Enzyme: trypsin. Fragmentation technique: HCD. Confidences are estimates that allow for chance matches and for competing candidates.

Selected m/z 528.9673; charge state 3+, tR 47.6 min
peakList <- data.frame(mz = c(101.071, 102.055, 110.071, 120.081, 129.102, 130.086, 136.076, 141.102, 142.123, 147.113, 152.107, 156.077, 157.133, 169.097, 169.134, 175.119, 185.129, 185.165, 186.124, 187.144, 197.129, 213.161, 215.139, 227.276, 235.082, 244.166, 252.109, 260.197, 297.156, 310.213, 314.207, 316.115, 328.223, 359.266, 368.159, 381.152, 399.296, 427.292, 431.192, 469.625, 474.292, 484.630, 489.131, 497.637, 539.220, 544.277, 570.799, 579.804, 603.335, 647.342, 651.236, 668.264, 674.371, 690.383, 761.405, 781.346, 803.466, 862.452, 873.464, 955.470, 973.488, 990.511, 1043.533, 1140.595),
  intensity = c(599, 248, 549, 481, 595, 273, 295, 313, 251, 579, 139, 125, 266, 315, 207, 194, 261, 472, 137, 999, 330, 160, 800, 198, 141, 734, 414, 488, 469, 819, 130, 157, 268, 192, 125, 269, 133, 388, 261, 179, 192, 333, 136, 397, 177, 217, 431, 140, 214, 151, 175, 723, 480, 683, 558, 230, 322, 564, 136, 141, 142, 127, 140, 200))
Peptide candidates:
1. LTIVPAQTSAEDVLK (99%)
Mods: none
Formula: C70H121N17O24
Precursor error: +1.9 ppm
Explained intensity: 51%
Bond coverage: 12 of 14
Annotation:
- 187.14: a2
- 310.21: b3-18
- 215.14: b2
- 101.07: imm. Q
- 129.10: y1-18
- 147.11: y1
- 862.45: y8
- 761.41: y7
- 260.20: y2
- 674.37: y6
- 297.16: internal PAQ
- 570.80: y11-18^2
- 427.29: b4
- 197.13: b2-18
- 130.09: y1-17
- 328.22: b3
- 102.06: imm. E
- 603.34: y5
- 1140.60: y11-18
- 474.29: y4
- 359.27: y3
- 316.12: internal AED
- 973.49: y9-17
- 579.80: y11^2
- 1043.53: y10-18
- 399.30: a4
- 314.21: internal TIV
- 990.51: y9